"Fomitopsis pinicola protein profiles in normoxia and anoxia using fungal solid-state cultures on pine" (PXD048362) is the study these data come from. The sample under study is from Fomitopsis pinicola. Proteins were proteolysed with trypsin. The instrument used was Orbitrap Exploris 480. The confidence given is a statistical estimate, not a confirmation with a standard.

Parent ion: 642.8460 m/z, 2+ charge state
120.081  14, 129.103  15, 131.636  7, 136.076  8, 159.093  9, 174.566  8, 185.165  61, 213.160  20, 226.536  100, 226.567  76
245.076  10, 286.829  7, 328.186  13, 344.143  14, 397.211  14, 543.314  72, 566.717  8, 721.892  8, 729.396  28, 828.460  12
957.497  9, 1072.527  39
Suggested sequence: VLDEVWPGLEK 0.99
PTMs: none
Formula: C60H93N13O18
Calculated monoisotopic mass: 1283.6762 Da
Mass error: +1.0 ppm
Share of listed intensity explained: 54%
Bonds covered: 5 of 10
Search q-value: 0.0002
Peak labels: [(543.31, "y5"), (185.17, "a2"), (1072.53, "y9"), (729.40, "y6"), (213.16, "b2"), (129.10, "y1-18"), (344.14, "int. DEV"), (328.19, "b3"), (828.46, "y7"), (245.08, "int. DE"), (957.50, "y8"), (159.09, "W immonium")]